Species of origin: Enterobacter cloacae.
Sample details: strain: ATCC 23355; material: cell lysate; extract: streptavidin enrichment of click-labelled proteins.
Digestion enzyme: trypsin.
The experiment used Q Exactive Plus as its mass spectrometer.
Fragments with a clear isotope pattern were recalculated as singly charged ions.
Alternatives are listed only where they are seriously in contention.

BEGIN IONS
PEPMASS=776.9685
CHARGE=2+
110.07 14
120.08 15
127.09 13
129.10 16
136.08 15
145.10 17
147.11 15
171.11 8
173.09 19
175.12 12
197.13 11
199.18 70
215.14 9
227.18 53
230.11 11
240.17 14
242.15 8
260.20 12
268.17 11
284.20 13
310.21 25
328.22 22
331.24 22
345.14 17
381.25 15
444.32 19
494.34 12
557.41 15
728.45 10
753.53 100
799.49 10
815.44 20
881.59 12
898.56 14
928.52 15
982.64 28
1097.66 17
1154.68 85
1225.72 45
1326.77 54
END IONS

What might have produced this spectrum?
LLTAGDTQPVLLALK
Match probability: 99%

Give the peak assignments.
129.10 → y1-H2O
145.10 → internal TA-CO
147.11 → y1
173.09 → internal TA
197.13 → internal PV
199.18 → a2
215.14 → internal LT
227.18 → b2
230.11 → internal TQ
260.20 → y2
310.21 → b3-H2O
328.22 → b3
331.24 → y3
345.14 → internal DTQ
381.25 → b4-H2O
444.32 → y4
494.34 → internal PVLLA
557.41 → y5
753.53 → y7
881.59 → y8
982.64 → y9
1097.66 → y10
1154.68 → y11
1225.72 → y12
1326.77 → y13